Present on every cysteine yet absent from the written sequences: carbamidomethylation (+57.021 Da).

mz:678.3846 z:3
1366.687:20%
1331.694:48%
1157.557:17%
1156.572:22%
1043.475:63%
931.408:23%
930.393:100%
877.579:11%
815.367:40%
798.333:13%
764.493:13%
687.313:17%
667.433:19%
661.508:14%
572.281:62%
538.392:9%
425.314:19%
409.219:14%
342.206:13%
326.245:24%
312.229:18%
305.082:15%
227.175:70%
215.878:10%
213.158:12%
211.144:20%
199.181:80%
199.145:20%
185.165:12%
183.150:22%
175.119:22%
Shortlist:
- ILVVIEPLLIDQDYYAR - almost certain
Mods: none
Calculated mass: 2032.1245 Da
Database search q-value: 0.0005
Stretches of unproven order: Y15-A16
Assignments:
y1	175.119
internal PL-CO	183.150
internal LV-CO	185.165
internal VV	199.145
a2	199.181
internal PL	211.144
internal LV	213.158
b2	227.175
internal LVV	312.229
b3	326.245
y3	409.219
b4	425.314
b5	538.392
y4	572.281
b6	667.433
y5	687.313
b7	764.493
y6-NH3	798.333
y6	815.367
b8	877.579
y7	930.393
y8	1043.475
y9	1156.572
y11	1366.687

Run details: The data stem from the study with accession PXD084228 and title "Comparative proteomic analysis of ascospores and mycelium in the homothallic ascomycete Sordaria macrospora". Source organism: Sordaria macrospora. Recorded for this sample: genotype: wild type; medium: SWG medium. The proteins had been digested by trypsin. The instrument was Q Exactive HF, and the fragmentation method was HCD.